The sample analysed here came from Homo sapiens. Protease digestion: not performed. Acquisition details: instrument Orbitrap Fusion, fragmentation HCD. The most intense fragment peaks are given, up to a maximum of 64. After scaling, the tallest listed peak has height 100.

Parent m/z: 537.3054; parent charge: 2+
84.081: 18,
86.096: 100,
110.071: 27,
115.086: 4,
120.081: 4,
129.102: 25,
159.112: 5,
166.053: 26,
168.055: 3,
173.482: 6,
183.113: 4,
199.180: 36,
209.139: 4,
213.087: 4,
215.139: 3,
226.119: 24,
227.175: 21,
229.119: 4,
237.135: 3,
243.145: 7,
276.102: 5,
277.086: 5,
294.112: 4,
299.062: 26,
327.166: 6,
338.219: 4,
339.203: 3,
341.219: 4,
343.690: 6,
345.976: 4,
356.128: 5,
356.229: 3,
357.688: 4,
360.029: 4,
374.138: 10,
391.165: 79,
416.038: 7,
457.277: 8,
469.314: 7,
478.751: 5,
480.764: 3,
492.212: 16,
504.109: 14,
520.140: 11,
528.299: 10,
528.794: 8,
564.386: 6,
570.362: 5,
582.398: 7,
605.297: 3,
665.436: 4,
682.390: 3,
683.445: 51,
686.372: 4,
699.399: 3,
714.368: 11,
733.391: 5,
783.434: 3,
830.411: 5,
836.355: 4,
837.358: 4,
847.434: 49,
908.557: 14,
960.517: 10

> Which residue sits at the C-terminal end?
Methionine, written M.

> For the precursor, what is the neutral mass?
In daltons, 1072.596, from (m/z − 1.00728) × 2.

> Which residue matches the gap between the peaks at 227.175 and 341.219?
Spacing 114.044 -> asparagine (N), residue mass 114.043.

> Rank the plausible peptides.
ILNKLTPQM(ox)
How sure: 99%

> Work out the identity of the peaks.
84.081 → K-NH3 immonium
86.096 → L/I immonium
166.053 → y_1
199.180 → a_2
215.139 → internal LT
226.119 → internal PQ
227.175 → b_2
243.145 → internal NK
276.102 → y_2-H2O
277.086 → y_2-NH3
294.112 → y_2
327.166 → y_3-CH4SO
341.219 → b_3
356.229 → internal LNK
374.138 → y_3-NH3
391.165 → y_3
457.277 → internal NKLT
469.314 → b_4
480.764 → y_8 2+
492.212 → y_4
528.299 → precursor-H2O 2+
528.794 → precursor-NH3 2+
564.386 → b_5-H2O
582.398 → b_5
605.297 → y_5
665.436 → b_6-H2O
683.445 → b_6
733.391 → y_6
783.434 → y_7-CH4SO
830.411 → y_7-NH3
847.434 → y_7
908.557 → b_8
960.517 → y_8

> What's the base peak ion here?
That peak, m/z 86.096, is L/I immonium: the immonium ion of leucine or isoleucine.

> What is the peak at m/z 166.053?
For m/z 166.053, the assignment is y_1: the last residue (M), charge 1+.

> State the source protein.
Eukaryotic translation initiation factor 4 gamma 3 (EIF4G3, O43432), residues 761 to 769 (not unique: other genes encoding it, 1).

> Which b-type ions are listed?
b2, b3, b4, b5, b6 and b8.